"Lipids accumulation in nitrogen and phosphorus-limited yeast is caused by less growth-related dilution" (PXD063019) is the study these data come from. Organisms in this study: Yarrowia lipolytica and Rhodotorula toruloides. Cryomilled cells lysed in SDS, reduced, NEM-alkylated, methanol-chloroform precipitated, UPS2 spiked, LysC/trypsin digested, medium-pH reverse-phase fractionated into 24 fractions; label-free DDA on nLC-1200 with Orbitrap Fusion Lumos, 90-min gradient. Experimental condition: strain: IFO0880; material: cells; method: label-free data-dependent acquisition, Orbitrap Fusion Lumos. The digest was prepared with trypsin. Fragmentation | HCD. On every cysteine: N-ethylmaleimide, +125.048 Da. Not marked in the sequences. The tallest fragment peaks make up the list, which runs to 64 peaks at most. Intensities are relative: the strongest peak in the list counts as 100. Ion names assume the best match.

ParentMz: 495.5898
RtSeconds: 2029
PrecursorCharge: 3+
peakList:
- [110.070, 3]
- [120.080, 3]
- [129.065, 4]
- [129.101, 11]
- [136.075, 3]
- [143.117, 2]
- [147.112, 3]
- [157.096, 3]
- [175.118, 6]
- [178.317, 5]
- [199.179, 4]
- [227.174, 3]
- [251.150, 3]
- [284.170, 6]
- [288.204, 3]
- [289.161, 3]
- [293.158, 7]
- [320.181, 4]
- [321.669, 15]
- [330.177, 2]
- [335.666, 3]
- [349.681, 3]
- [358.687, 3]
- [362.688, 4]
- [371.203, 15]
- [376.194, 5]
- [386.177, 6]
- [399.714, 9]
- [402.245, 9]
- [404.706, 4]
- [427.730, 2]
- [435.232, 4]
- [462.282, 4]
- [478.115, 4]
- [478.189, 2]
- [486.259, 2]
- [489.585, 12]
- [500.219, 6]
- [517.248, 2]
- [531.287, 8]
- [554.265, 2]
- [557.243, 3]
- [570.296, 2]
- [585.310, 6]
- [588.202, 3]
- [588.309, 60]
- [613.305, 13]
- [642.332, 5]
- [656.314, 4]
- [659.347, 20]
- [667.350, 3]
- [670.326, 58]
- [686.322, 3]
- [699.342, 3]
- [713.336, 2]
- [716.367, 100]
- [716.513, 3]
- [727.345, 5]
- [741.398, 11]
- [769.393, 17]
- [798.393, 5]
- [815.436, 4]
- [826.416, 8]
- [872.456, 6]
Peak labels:
129.065: int GA
129.101: int GV-CO
157.096: int GV
175.118: y1+
288.204: y2+
330.177: y6++
335.666: b8++
349.681: y7-H2O++
358.687: y7++
376.194: b9-H2O++
386.177: b4+
402.245: y3+
404.706: b10-H2O++
427.730: y9-H2O++
489.585: p-H2O+++
500.219: b6+
531.287: y4+
570.296: y5-H2O+
585.310: a7+
588.309: y5+
613.305: b7+
642.332: a8+
659.347: y6+
670.326: b8+
699.342: y7-NH3+
716.367: y7+
741.398: a9+
769.393: b9+
815.436: y8+
826.416: b10+
872.456: y9+
Proposed peptide: GGRDGGIGVGAGENLR
Estimated probability: 99%
Competing matches: nothing close
Molecular formula: C59H101N23O22 | Precursor error: -1.1 ppm | Share of listed intensity explained: 74% | Backbone bonds with an ion: 11 of 15 | Neutral mass: 1483.748 Da | Order not shown by the fragments: G1-D4